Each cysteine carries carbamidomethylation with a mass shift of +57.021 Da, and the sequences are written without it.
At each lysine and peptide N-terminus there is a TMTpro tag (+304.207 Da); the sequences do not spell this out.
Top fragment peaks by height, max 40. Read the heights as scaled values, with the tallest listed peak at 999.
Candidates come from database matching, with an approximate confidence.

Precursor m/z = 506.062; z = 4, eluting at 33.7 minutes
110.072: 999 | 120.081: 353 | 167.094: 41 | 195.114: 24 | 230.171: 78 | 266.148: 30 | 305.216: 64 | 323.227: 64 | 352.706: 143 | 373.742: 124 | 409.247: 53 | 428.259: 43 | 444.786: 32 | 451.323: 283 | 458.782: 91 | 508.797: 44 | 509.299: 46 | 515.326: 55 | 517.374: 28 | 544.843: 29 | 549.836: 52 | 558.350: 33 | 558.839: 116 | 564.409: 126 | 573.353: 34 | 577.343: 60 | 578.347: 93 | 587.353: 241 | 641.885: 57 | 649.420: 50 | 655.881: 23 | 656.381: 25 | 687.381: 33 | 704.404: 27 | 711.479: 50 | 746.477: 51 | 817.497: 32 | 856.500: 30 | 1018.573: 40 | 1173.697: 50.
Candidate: RQDIVLSGHFIK (99%)
Theoretical neutral mass: 2020.2079 Da | Backbone bonds with an ion: 9 of 11 | Protein match: Kinesin-like protein KIF1A (Kif1a, P33173) | Residues: 526-537 | Species: Mus musculus | Observed mass: 2020.219 Da
Peak annotations: 110.072 (immonium H) | 120.081 (immonium F) | 305.216 (whole tag) | 352.706 (b3^2+) | 409.247 (b4^2+) | 451.323 (y1) | 458.782 (b5^2+) | 515.326 (b6^2+) | 549.836 (b7-H2O^2+) | 558.839 (b7^2+) | 564.409 (y2) | 578.347 (b8-H2O^2+) | 587.353 (b8^2+) | 655.881 (b9^2+) | 656.381 (b9^2+ iso1) | 687.381 (b3-NH3) | 704.404 (b3) | 711.479 (y3) | 817.497 (b4) | 1173.697 (b8)

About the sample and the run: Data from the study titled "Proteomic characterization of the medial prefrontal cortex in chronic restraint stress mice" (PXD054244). Species: Mus musculus. Medial prefrontal cortex lysed in SDS buffer with protease inhibitors, reduced with DTT, alkylated with iodoacetamide, acetone precipitated, digested, TMT labelled; LC-MS/MS on Orbitrap Fusion Lumos. Recorded for this sample: material: medial prefrontal cortex. The digestion used trypsin. Which instrument? Orbitrap Fusion Lumos.